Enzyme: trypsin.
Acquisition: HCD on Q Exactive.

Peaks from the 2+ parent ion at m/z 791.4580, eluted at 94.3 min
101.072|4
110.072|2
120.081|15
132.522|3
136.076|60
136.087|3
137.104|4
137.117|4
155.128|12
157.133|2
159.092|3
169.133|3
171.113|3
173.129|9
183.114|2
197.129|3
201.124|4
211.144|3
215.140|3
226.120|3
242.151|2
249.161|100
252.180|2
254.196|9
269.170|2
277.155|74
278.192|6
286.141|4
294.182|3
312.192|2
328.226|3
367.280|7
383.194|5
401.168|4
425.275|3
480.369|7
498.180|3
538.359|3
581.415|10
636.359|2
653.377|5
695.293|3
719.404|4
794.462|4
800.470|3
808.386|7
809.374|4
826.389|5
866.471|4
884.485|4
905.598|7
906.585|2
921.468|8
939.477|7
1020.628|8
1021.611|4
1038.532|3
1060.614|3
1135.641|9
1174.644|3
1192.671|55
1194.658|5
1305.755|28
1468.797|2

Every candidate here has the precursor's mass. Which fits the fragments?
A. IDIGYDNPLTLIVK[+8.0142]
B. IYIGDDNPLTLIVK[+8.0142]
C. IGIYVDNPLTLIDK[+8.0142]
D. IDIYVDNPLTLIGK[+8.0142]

Option B, IYIGDDNPLTLIVK[+8.0142]. b and y ions matched in the spectrum: 8 for A, 13 for B, 4 for C and 2 for D.

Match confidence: 99%
Peaks accounted for:
a2+: 249.161
b2+: 277.155
immonium Y: 136.076
y11+: 1192.671
y12+: 1305.755
y1+: 155.128
y5+: 581.415
y2+: 254.196
y10+: 1135.641
y9+: 1020.628
y8+: 905.598
y3+: 367.280
y4+: 480.369
y12++: 653.377
y1-H2O+: 137.117
internal IGDD: 401.168
internal IGD: 286.141
internal PLTL: 425.275
internal PLTLI: 538.359
internal IG: 171.113
internal PLT-H2O: 294.182
internal PL: 211.144
internal LT-H2O: 197.129
internal LT: 215.140
y11-H2O+: 1174.644
internal LTL: 328.226
internal PLT: 312.192
y13+: 1468.797